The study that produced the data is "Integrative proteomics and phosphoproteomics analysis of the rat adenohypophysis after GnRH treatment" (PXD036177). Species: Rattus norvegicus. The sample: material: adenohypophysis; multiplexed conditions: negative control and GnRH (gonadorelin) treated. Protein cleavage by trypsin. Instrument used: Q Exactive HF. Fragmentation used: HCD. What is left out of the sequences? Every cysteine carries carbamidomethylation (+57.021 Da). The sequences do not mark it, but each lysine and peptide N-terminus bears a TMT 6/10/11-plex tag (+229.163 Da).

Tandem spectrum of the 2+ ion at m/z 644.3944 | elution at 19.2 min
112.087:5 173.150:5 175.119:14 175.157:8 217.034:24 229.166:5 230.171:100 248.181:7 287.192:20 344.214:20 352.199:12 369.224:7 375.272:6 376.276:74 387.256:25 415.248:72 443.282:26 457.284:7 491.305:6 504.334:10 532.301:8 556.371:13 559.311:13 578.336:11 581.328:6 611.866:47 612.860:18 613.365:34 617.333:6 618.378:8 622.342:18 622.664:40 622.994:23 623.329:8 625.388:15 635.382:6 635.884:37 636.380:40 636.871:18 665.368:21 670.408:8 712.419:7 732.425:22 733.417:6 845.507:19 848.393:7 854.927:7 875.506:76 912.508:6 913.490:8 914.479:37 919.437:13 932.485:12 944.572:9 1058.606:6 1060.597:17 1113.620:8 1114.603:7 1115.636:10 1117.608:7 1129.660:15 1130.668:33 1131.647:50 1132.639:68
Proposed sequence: NVINNQK, confident
Modifications: only the fixed ones
Molecular formula: C50[13C]8H100N14[15N]2O16
Mass error: +2.3 ppm
Matched intensity: 30%
Bonds covered: 6 of 6
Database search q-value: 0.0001
Source protein: Phospholipid-transporting ATPase (Atp9a, A0A8I6GI47)
Protein positions: 114-120
Observed mass: 1286.774 Da
Order not shown by the fragments: none
Identified fragments: 376.276 y1; 504.334 y2; 618.378 y3; 732.425 y4; 845.507 y5; 944.572 y6; 344.214 b1; 443.282 b2; 556.371 b3; 670.408 b4; 912.508 b6; 635.382 precursor-H2O++; 635.884 precursor-NH3++; 230.171 cleaved tag; 636.380 precursor-NH3++ isotope
Probable second peptide in the scan: CNLACAPPR [z=2] - 175.119 y1; 369.224 y3; 617.333 b3; 848.393 b5; 919.437 b6